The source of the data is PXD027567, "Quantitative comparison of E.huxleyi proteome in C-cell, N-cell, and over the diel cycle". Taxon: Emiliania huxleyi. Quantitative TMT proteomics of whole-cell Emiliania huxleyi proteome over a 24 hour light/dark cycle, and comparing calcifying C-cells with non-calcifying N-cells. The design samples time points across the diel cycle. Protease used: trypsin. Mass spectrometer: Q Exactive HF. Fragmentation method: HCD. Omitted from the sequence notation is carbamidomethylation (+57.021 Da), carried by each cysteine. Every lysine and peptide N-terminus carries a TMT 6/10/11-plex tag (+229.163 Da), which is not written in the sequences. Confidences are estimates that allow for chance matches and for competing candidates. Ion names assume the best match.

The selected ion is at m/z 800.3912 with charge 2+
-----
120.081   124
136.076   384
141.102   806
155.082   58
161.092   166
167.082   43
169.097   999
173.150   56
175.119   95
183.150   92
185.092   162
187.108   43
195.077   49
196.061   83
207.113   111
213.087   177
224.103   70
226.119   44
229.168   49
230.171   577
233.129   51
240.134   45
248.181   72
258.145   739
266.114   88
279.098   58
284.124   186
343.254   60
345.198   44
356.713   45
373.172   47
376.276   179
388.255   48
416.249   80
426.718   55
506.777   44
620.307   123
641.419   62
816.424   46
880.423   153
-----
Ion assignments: 161.092 -> y2 +AA, 258.145 -> y3 +P, 373.172 -> y4 +D, 416.249 -> b1 +W, 620.307 -> b3 +M[Oxidation]G, 880.423 -> b5 +PY, 240.134 -> y3-H2O, 816.424 -> b5-CH4SO, 388.255 -> a1, 284.124 -> internal-DPA, 136.076 -> imm. Y, 230.171 -> tag ion
Candidates, best first:
- WM[Oxidation]GPYLAYDPAA - 0.99
Modified residues: oxidation on M2
Elemental formula: C73[13C]4H107N14[15N]O20S
Precursor mass error: +2.3 ppm
Intensity explained: 40%
Backbone bonds with an ion: 6 of 11
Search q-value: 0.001
Neutral mass: 1598.768 Da
Residues the ladder does not order: M2-G3, P4-Y5, L6-Y8